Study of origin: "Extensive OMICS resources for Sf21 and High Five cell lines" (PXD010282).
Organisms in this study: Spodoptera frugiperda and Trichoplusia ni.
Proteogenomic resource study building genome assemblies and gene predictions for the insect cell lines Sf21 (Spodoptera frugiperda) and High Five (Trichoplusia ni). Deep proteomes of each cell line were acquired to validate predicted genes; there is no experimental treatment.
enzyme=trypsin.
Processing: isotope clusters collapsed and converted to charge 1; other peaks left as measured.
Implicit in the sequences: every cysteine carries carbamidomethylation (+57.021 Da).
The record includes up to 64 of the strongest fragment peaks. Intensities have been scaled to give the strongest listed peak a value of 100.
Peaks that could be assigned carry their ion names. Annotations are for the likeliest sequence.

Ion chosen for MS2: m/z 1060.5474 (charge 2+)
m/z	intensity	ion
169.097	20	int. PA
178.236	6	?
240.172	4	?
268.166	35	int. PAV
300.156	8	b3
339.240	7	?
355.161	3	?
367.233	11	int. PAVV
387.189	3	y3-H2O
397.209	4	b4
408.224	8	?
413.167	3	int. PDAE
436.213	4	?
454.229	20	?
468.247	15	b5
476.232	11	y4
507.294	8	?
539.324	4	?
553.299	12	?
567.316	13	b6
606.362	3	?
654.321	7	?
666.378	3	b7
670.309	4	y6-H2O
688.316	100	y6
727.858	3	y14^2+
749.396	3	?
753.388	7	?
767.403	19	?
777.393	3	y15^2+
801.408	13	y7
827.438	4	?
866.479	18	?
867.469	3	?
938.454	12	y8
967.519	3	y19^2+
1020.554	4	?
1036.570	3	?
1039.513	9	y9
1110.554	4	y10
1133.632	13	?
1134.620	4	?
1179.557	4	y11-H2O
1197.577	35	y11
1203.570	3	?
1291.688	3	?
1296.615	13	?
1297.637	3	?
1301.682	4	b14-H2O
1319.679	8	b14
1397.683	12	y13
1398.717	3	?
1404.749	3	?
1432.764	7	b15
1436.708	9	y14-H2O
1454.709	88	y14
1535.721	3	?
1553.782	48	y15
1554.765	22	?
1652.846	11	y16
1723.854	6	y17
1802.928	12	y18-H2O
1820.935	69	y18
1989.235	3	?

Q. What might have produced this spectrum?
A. ADIPAVVGTVSATHIPDAEEK
Probability correct: 99%
Next best: nothing close

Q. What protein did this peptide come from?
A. Actin-like protein 6A isoform X1 (LOC113499955, A0A7E5W841, Trichoplusia ni), residues 38 to 58.

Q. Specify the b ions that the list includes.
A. b3, b4, b5, b6, b7, b14 and b15.

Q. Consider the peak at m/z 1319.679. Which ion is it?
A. The ion observed at m/z 1319.679 is b14. It represents the first 14 residues (ADIPAVVGTVSATH), charge 1+.

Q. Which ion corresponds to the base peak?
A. That peak, m/z 688.316, is y6: the last 6 residues (PDAEEK), charge 1+.